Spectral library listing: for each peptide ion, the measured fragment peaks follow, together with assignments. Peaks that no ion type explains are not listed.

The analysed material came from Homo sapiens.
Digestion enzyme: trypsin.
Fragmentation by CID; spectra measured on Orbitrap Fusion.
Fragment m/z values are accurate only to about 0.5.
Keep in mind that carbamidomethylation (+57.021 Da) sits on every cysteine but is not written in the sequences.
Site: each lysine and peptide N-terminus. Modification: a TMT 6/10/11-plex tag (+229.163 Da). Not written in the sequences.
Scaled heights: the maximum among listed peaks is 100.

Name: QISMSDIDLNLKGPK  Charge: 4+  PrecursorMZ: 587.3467
376.33:23 y1
444.49:58 y4++
471.38:9 b2
473.36:24 y2
474.33:9 y2 M+1
500.94:20 y5++
503.02:25 b7++
530.40:100 y3
531.37:21 y3 M+1
560.50:23 b8++
614.51:18 y7++
616.98:50 b9++
672.08:36 y8++
689.41:13 b4
730.63:62 b11++
891.51:22 b6
892.47:9 b6 M+1
937.47:9 b13++
1119.55:15 b8
Reliability: 0.99